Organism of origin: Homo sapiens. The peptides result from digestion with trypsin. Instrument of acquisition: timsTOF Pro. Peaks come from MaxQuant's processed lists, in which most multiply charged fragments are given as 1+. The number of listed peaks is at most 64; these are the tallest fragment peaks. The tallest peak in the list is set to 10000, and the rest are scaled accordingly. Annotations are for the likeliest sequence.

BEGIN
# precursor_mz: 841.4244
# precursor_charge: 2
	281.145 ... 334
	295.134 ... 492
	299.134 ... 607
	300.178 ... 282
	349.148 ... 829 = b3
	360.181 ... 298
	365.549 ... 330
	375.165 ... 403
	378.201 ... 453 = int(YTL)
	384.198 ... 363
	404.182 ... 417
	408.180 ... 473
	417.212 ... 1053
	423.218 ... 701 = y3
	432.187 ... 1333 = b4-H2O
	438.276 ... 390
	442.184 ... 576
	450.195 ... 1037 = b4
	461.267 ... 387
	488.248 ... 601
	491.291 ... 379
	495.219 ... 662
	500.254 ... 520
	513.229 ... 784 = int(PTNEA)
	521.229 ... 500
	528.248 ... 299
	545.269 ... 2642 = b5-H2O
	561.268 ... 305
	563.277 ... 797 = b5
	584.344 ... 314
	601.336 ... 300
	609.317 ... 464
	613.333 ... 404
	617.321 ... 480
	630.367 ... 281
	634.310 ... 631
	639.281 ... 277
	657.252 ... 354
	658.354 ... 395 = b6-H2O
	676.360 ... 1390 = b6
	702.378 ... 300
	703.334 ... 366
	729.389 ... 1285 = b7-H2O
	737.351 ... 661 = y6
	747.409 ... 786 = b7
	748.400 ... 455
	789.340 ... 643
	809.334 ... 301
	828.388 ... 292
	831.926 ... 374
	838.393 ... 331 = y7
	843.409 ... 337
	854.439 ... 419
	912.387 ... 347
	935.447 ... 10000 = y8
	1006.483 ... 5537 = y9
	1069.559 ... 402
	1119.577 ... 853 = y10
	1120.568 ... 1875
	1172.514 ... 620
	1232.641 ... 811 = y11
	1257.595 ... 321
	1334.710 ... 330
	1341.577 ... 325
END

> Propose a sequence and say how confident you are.
GQYTLLAPTNEAFEK
Confidence: almost certain

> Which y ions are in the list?
y3, y6, y7, y8, y9, y10 and y11.

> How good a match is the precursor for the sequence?
With a calculated m/z of 841.4252, the error comes to -1.0 ppm.

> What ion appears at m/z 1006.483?
The ion at m/z 1006.483 is y9, corresponding to the last 9 residues (APTNEAFEK), charge 1+.

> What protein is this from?
Transforming growth factor-beta-induced protein ig-h3 (TGFBI, Q15582), residues 273 to 287.